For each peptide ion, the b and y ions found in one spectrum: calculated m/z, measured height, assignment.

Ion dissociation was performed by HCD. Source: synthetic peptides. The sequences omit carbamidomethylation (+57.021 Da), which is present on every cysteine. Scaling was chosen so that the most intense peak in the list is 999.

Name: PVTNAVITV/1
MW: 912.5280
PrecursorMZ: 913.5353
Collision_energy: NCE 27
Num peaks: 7
197.128 50 b2
298.176 200 b3
412.219 150 b4
483.256 859 b5
582.325 999 b6
695.409 310 b7
796.456 40 b8

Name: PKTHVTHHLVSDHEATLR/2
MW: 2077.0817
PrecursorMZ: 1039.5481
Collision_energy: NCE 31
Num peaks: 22
175.119 290 y1
226.155 60 b2
460.288 250 y4
464.262 160 b4
563.330 380 b5
589.330 80 y5
664.378 200 b6
726.389 999 y6
801.437 310 b7
807.921 90 y14^2+
876.450 549 y15^2+
926.974 619 y16^2+
928.448 320 y8
938.495 240 b8
1027.517 320 y9
1051.580 260 b9
1140.601 470 y10
1150.648 210 b10
1277.660 579 y11
1352.707 410 b12
1414.719 370 y12
1515.766 450 y13

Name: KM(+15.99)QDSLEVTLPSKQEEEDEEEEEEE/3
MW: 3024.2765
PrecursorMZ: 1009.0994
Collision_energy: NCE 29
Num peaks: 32
148.060 999 y1
276.138 62 b2
277.103 562 y2
404.196 31 b3
406.146 219 y3
424.695 156 b7^2+
474.229 187 b8^2+
519.223 281 b4
524.753 468 b9^2+
535.188 94 y4
581.295 62 b10^2+
606.255 125 b5
664.231 62 y5
719.339 343 b6
801.414 125 b14^2+
848.382 718 b7
865.935 187 b15^2+
930.456 219 b16^2+
932.858 156 y15^2+
947.450 562 b8
994.978 281 b17^2+
1048.498 500 b9
1052.491 375 b18^2+
1089.458 31 y18^2+
1117.012 312 b19^2+
1161.582 718 b10
1181.534 343 b20^2+
1246.055 281 b21^2+
1310.576 219 b22^2+
1311.551 62 y22^2+
1375.098 94 b23^2+
1375.580 156 y23^2+